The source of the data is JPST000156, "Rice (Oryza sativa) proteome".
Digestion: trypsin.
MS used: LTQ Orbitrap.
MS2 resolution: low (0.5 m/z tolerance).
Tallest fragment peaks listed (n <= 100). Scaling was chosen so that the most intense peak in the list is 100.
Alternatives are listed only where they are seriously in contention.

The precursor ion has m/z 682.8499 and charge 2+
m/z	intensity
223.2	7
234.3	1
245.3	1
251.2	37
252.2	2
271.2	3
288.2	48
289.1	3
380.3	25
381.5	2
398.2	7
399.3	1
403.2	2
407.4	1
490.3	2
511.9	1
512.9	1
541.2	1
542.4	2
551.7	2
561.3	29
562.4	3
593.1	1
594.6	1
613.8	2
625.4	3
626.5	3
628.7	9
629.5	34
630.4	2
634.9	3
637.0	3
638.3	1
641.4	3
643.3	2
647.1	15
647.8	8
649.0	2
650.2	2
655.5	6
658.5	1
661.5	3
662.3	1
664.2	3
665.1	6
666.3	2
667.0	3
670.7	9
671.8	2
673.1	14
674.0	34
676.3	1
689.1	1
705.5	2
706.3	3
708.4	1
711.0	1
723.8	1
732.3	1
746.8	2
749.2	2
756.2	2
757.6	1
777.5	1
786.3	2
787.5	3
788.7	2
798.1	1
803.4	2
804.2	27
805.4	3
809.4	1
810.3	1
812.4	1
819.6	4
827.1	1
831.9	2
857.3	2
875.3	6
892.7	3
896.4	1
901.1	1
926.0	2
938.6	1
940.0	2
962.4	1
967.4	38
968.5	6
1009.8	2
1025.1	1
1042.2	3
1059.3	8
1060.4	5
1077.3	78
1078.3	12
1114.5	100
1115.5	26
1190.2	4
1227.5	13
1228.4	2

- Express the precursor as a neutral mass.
  1363.685 Da, which is the difference m/z − 1.00728 multiplied by 2.

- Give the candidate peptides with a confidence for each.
    HLFYQDASDLR, near certain

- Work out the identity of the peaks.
  1114.5 y9, 1077.3 b9, 288.2 y2, 967.4 y8, 251.2 b2, 674.0 prec-H2O²⁺, 561.3 b4 or y5, 804.2 y7 or b6, 1115.5 y9 iso1, 380.3 b3-H2O, 1227.5 y10, 1078.3 b9 iso1, 1059.3 b9-H2O, 398.2 b3, 223.2 a2, 968.5 y8 iso1, 875.3 b7, 271.2 y2-NH3, 1228.4 y10 iso1, 403.2 y3, 399.3 b3 iso1

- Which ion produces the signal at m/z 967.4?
  The peak at m/z 967.4 is the ion y8, which here means the last 8 residues (YQDASDLR), charge 1+.

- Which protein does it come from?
  NADH dehydrogenase [ubiquinone] 1 beta subcomplex subunit 9 (Os06g0714100, A0A0P0X117), residues 37 to 47.

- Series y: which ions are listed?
  y2, y3, y8, y9 and y10.